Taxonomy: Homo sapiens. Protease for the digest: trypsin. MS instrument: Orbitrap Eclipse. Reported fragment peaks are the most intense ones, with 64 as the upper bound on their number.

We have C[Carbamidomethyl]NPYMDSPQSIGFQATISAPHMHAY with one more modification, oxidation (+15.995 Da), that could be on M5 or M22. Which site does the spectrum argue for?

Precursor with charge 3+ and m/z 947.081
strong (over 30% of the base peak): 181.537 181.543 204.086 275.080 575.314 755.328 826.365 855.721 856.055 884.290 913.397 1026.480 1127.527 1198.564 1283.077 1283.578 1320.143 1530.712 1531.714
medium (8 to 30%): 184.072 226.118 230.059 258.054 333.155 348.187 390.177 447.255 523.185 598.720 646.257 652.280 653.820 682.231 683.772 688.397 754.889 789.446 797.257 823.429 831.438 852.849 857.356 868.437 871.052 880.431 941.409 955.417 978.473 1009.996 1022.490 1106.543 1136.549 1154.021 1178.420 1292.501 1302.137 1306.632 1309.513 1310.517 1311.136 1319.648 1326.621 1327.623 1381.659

Looking at y6 at 755.328, y8 at 913.397 and y10 at 1127.527, the match is with M5, not with M22. The modification is on M5: C[Carbamidomethyl]NPYM[Oxidation]DSPQSIGFQATISAPHMHAY.

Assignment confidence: very strong
Identified fragments: y3 +HAY 390.177 | y6 +PHM 755.328 | y7 +A 826.365 | y8 +S 913.397 | y9 +I 1026.480 | y10 +T 1127.527 | y11 +A 1198.564 | y12 +Q 1326.621 | y14 +GF 1530.712 | y18^2+ 978.473 | y23^2+ 1283.077 | y23^3+ 855.721 | b2 +C[Carbamidomethyl]N 275.080 | b5 +PYM[Oxidation] 682.231 | b6 +D 797.257 | b7 +S 884.290 | b11 1309.513 | b2-NH3 258.054 | b10-H2O 1178.420 | prec-NH3^3+ 941.409 | internal GFQ 333.155 | internal PYM[Oxidation]D 523.185 | y23^3+ 13C 856.055 | y23^2+ 13C 1283.578 | b11 13C 1310.517 | y12 13C 1327.623 | y14 13C 1531.714